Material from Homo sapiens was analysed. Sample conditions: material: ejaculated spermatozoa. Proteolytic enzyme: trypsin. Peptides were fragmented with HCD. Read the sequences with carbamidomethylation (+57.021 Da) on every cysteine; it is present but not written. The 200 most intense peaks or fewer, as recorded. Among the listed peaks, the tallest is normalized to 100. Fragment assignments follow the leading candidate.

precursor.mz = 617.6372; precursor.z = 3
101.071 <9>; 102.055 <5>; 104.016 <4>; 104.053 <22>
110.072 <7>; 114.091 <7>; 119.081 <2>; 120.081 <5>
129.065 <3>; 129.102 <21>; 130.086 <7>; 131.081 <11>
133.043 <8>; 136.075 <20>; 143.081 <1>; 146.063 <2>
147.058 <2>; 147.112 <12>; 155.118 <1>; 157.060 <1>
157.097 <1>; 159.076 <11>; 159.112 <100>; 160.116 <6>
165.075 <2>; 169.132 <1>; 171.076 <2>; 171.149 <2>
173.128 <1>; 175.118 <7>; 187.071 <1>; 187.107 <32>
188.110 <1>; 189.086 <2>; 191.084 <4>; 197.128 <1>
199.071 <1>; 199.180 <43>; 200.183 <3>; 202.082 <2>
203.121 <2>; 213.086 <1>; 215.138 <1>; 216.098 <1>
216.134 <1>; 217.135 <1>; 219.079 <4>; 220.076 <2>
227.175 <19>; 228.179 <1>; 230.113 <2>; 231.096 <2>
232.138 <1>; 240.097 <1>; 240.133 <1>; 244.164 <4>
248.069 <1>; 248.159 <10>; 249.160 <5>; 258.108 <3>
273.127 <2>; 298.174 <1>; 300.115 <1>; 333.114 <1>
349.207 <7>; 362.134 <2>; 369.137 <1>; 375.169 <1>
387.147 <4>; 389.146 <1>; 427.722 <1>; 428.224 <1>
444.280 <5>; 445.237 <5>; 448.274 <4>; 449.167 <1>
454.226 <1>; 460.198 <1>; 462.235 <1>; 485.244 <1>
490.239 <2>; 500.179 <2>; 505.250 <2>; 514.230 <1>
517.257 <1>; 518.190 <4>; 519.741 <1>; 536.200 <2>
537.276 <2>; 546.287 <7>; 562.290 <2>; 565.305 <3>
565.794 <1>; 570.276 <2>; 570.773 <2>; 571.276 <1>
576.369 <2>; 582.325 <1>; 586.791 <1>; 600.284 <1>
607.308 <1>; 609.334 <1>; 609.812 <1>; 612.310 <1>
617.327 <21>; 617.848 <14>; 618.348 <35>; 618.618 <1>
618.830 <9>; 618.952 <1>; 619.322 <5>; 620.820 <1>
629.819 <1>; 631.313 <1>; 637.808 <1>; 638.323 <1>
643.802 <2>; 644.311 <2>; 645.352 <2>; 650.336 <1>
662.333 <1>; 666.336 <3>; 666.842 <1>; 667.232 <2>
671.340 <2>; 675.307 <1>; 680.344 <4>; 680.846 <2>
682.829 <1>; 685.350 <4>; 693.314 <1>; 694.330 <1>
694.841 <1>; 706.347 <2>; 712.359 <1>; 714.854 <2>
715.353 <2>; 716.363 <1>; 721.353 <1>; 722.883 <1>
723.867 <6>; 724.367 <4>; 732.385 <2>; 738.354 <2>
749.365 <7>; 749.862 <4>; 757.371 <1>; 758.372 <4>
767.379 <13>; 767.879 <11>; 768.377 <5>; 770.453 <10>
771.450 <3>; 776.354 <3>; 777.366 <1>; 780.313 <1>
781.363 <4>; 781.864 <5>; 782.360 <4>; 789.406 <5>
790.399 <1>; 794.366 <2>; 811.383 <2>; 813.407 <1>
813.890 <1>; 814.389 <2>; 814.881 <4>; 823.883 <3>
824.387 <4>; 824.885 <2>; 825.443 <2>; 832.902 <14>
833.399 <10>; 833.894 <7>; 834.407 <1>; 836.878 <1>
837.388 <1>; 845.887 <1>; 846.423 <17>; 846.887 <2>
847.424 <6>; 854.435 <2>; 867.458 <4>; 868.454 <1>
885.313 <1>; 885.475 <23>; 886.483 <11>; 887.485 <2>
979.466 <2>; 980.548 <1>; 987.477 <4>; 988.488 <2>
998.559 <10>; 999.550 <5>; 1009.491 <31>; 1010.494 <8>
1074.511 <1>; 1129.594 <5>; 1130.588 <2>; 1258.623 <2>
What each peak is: 147.112 = y1 +K | 248.159 = y2 +T | 349.207 = y3 +T | 448.274 = y4 +V | 576.369 = y5 +K | 770.453 = y7 +GH | 885.475 = y8 +N(+0.98) | 998.559 = y9 +I | 1129.594 = y10 +M | 565.305 = y10++ | 629.819 = y11++ +E | 680.344 = y12++ +T | 723.867 = y13++ +S | 767.379 = y14++ +S | 832.902 = y15++ +M | 187.107 = b2 +SV | 129.102 = y1-H2O | 130.086 = y1-NH3 | 867.458 = y8-H2O | 980.548 = y9-H2O | 620.820 = y11-H2O++ | 671.340 = y12-H2O++ | 714.854 = y13-H2O++ | 758.372 = y14-H2O++ | 824.387 = y15-NH3++ | 693.314 = b13-H2O++ | 159.112 = a2 | 171.076 = int ST-H2O | 189.086 = int ST | 191.084 = int MS-CO | 213.086 = int TE-H2O | 219.079 = int MS | 231.096 = int TE | 362.134 = int TEM | 449.167 = int STEM | 102.055 = immonium E | 104.053 = immonium M | 110.072 = immonium H | 160.116 = a2 isotope | 188.110 = b2 isotope | 680.846 = y12++ isotope | 715.353 = y13-H2O++ isotope | 724.367 = y13++ isotope | 767.879 = y14++ isotope | 768.377 = y14++ 2nd isotope | 771.450 = y7 isotope | 824.885 = y15-NH3++ isotope | 833.399 = y15++ isotope | 833.894 = y15++ 2nd isotope | 868.454 = y8-H2O isotope | 886.483 = y8 isotope | 887.485 = y8 2nd isotope | 1130.588 = y10 isotope
Assignment: SVMSSTEMIN(+0.98)GHKVTTK, probability 99%
Chemical formula: C76H131N21O28S2; Monoisotopic mass: 1849.8914 Da; Neutral mass: 1849.890 Da; Order not fixed by the main ion series: S1-V2, G11-H12